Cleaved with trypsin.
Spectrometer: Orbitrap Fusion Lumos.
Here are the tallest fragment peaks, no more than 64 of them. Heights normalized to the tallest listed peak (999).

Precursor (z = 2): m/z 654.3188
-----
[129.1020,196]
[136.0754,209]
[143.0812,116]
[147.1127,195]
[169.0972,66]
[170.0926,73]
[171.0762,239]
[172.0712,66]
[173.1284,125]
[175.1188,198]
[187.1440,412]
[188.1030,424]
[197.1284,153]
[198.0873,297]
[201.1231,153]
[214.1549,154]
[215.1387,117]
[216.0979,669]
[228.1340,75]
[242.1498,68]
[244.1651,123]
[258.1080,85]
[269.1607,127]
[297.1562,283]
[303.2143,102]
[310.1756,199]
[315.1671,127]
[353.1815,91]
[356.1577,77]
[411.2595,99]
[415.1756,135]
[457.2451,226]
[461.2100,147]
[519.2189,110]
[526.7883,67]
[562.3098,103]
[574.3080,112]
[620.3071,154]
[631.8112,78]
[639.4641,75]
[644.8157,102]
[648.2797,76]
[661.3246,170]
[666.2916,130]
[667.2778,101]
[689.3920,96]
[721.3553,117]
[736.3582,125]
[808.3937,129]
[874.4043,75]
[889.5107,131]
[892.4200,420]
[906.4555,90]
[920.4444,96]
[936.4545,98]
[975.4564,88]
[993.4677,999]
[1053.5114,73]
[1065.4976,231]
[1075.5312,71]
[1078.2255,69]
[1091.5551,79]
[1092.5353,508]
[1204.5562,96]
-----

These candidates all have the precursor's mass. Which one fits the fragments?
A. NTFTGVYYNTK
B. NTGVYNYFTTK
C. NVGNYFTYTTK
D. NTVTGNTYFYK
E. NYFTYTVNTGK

Pick D, NTVTGNTYFYK. b and y ions with a match: 4 for A, 4 for B, 1 for C, 10 for D and 2 for E.

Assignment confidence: 99%
Marked peaks:
* 129.10 = y1-H2O
* 136.08 = imm. Y
* 147.11 = y1
* 172.07 = int. GN
* 173.13 = int. TV-CO
* 188.10 = a2
* 198.09 = b2-H2O
* 201.12 = int. TV
* 216.10 = b2
* 297.16 = b3-H2O
* 310.18 = y2
* 315.17 = b3
* 457.25 = y3
* 620.31 = y4
* 721.36 = y5
* 874.40 = y7-H2O
* 892.42 = y7
* 975.46 = y8-H2O
* 993.47 = y8
* 1092.54 = y9
Further peaks fit a co-eluting peptide: QIEQFTVGNDR, 2+, precursor 653.83. Ions: y1 175.12, b2 242.15, y4 461.21, y6 661.32, y7 808.39, y8 936.45, y9 1065.50